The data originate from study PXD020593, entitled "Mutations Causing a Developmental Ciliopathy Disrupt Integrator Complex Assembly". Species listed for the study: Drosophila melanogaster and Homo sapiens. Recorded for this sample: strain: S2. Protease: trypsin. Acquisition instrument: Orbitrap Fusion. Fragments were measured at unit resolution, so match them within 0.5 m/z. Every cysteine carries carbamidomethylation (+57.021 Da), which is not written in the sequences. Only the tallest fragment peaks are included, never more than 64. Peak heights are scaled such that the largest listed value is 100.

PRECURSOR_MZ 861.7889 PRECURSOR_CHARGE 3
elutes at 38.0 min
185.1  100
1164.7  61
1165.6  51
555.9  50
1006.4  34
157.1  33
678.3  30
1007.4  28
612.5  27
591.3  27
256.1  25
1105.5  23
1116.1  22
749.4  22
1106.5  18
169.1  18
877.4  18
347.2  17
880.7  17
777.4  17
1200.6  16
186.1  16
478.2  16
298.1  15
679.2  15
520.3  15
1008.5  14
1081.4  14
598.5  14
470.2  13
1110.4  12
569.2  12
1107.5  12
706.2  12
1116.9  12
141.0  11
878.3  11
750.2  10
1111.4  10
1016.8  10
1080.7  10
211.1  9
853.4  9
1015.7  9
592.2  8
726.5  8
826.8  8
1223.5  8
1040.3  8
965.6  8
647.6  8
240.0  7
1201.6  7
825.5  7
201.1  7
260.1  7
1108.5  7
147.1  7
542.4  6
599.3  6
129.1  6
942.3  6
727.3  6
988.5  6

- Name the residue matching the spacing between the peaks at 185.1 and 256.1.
  A gap of 71.0 fits alanine (A), residue mass 71.0.

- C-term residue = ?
  K (lysine).

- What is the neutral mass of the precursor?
  Neutral mass: 2582.345 Da; formula: (m/z − 1.00728) × 3.

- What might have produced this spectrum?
  LAAPAETAVHFGEALVEQASLMSLK, probability 0.99

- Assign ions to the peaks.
  147.1 -> y1; 260.1 -> y2; 347.2 -> y3; 478.2 -> y4; 240.0 -> y4++; 591.3 -> y5; 678.3 -> y6; 749.4 -> y7; 877.4 -> y8; 1006.4 -> y9; 1105.5 -> y10; 880.7 -> y16++; 965.6 -> y18++; 1080.7 -> y20++; 1116.1 -> y21++; 1164.7 -> y22++; 185.1 -> b2; 256.1 -> b3; 1108.5 -> b11; 129.1 -> y1-H2O; 157.1 -> a2; 592.2 -> y5 13C; 679.2 -> y6 13C; 750.2 -> y7 13C; 878.3 -> y8 13C; 1007.4 -> y9 13C; 1106.5 -> y10 13C